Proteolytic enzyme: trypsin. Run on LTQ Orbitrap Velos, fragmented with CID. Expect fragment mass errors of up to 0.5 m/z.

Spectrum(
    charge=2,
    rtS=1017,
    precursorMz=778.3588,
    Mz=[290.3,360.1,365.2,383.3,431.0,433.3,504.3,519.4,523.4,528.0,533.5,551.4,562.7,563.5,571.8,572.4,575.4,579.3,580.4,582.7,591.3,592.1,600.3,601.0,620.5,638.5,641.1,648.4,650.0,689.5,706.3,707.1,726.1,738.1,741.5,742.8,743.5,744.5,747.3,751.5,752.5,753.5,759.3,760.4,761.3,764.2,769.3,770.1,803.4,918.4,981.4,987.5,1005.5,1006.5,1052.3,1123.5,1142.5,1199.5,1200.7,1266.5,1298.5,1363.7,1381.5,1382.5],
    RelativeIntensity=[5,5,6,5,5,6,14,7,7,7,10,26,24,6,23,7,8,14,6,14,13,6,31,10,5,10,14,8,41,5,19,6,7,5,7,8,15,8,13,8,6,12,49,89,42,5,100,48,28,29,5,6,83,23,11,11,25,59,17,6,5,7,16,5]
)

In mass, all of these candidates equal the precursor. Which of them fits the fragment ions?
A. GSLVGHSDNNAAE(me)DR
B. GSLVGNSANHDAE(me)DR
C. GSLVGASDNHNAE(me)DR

A (GSLVGHSDNNAAE(me)DR). Matched fragment ions of the b and y series: 24 for A, 16 for B and 16 for C.

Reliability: probable
Peaks accounted for: 290.3 is y2 +DR | 433.3 is y3 +E(me) | 504.3 is y4 +A | 575.4 is y5 +A | 689.5 is y6 +N | 803.4 is y7 +N | 918.4 is y8 +D | 1005.5 is y9 +S | 1142.5 is y10 +H | 571.8 is y10++ | 1199.5 is y11 +G | 600.3 is y11++ | 1298.5 is y12 +V | 650.0 is y12++ | 706.3 is y13++ +L | 551.4 is b6 | 638.5 is b7 +S | 981.4 is b10 +DNN | 1123.5 is b12 +AA | 1266.5 is b13 +E(me) | 1381.5 is b14 +D | 987.5 is y9-H2O | 591.3 is y11-H2O++ | 620.5 is b7-H2O | 1363.7 is b14-H2O | 523.4 is a6 | 769.3 is precursor-H2O++ | 1006.5 is y9 iso1 | 1200.7 is y11 iso1 | 1382.5 is b14 iso1